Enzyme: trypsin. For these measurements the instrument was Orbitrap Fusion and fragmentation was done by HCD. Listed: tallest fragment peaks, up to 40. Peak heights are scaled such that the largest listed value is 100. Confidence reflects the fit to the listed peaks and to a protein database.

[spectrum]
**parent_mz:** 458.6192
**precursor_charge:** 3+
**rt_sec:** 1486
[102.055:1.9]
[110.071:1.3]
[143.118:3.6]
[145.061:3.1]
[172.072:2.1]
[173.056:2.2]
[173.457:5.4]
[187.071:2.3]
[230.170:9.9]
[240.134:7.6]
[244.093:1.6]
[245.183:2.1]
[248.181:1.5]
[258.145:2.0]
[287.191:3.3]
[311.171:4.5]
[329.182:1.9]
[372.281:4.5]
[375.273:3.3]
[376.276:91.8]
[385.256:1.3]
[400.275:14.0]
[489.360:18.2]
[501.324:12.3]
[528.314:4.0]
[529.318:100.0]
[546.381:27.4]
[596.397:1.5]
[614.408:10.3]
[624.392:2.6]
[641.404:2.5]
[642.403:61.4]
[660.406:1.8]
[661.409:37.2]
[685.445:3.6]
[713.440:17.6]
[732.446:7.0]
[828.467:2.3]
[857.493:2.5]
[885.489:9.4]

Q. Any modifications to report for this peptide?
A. Yes, the peptide is modified: a TMT 6/10/11-plex tag on the N-terminus, deamidation on N6 and a TMT 6/10/11-plex tag on K9.

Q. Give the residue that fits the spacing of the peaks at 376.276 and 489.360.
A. The interval measures 113.084 and matches leucine or isoleucine (L/I), residue mass 113.084.

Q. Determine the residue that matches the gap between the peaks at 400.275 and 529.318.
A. gap=129.043; residue=glutamate (E); residue mass=129.043

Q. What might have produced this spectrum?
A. [TMT6plex]-GLELAN[Deamidated]GIK[TMT6plex] - very high

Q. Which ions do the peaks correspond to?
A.
  102.055 imm E
  145.061 int N[Deamidated]G-CO
  173.056 int N[Deamidated]G
  187.071 int AN[Deamidated]
  230.170 intact tag
  244.093 int AN[Deamidated]G
  245.183 y2^2+
  287.191 b1
  372.281 a2
  376.276 y1
  400.275 b2
  489.360 y2
  501.324 a3
  529.318 b3
  546.381 y3
  614.408 a4
  624.392 b4-H2O
  642.403 b4
  661.409 y4
  685.445 a5
  713.440 b5
  732.446 y5
  828.467 b6
  857.493 a7
  885.489 b7

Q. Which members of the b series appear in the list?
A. b1, b2, b3, b4, b5, b6 and b7.

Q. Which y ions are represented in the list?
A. y1, y2, y3, y4 and y5.

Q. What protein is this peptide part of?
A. Insulin-degrading enzyme (IDE, P14735), residues 66 to 74.

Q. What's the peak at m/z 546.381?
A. m/z 546.381 is assigned as y3, that is, the last 3 residues (GIK), charge 1+.